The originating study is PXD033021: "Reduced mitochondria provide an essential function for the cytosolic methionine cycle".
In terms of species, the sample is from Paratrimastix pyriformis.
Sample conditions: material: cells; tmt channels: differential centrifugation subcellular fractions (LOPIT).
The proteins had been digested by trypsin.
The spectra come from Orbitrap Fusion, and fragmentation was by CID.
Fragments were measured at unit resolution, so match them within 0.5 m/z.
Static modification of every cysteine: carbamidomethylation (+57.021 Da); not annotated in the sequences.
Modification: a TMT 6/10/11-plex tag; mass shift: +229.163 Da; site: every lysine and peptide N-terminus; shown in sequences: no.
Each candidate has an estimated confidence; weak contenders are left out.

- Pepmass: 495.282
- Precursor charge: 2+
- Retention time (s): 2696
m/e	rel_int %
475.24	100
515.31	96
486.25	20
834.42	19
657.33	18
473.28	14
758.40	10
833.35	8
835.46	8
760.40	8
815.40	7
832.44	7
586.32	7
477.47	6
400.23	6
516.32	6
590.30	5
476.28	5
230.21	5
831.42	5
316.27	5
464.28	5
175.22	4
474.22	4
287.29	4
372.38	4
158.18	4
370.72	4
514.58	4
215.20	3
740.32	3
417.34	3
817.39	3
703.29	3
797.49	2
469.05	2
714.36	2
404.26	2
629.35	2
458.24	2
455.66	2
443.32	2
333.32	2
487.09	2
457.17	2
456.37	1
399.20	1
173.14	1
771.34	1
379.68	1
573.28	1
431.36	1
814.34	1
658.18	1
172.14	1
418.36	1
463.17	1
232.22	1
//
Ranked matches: {"GIDAATGR": "very high, 99%"}
Chemical formula: C38[13C]4H73N12[15N]O14
Calculated monoisotopic mass: 988.5504 Da
Order not shown by the fragments: none
Ion assignments: y5 475.24, b3 515.31, precursor-H2O++ 486.25, b5 657.33, b6 758.40, b7 815.40, b4 586.32, b2 400.23, b3 M+1 516.32, y6 590.30, y5 M+1 476.28, y1 175.22, a2 372.38, b6-H2O 740.32, y7 703.29, b7-H2O 797.49, b5 M+1 658.18